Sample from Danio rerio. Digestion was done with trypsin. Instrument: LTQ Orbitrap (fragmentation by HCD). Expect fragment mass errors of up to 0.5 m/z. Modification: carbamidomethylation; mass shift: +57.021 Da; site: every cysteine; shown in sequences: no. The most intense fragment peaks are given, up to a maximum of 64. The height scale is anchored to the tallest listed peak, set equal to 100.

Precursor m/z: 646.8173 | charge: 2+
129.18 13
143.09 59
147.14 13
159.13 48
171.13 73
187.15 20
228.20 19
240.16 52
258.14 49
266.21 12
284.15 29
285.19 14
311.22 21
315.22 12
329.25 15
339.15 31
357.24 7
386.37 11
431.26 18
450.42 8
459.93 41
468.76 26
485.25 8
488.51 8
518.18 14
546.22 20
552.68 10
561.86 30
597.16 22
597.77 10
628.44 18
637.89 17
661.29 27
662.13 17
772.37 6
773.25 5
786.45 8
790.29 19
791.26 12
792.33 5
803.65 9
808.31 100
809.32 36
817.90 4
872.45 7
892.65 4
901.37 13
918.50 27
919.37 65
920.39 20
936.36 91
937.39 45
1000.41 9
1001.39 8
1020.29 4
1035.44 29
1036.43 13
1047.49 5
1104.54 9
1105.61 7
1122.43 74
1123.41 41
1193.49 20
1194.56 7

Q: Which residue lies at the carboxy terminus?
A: K, lysine.

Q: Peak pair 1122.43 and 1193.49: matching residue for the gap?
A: The step is 71.06; alanine (A) has residue mass 71.04 and matches it.

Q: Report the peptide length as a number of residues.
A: Its length is 11 residues.

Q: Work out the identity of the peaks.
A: 147.14 y1 +K, 284.15 y2 +H, 431.26 y3 +F, 546.22 y4 +D, 661.29 y5 +D, 808.31 y6 +F, 936.36 y7 +Q, 468.76 y7++, 1035.44 y8 +V, 518.18 y8++, 1122.43 y9 +S, 561.86 y9++, 1193.49 y10 +A, 597.16 y10++, 171.13 b2 +VA, 258.14 b3 +S, 357.24 b4 +V, 485.25 b5 +Q, 266.21 y2-H2O, 790.29 y6-H2O, 919.37 y7-NH3, 1104.54 y9-H2O, 240.16 b3-H2O, 339.15 b4-H2O, 143.09 a2, 329.25 a4, 637.89 prec-H2O++, 809.32 y6 13C, 920.39 y7-NH3 13C, 937.39 y7 13C, 1036.43 y8 13C, 1105.61 y9-H2O 13C, 1123.41 y9 13C, 1194.56 y10 13C

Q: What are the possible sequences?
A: VASVQFDDFHK
How sure: 0.99

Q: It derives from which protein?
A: Major vault protein (mvp, Q6P3L0), residues 597 to 607.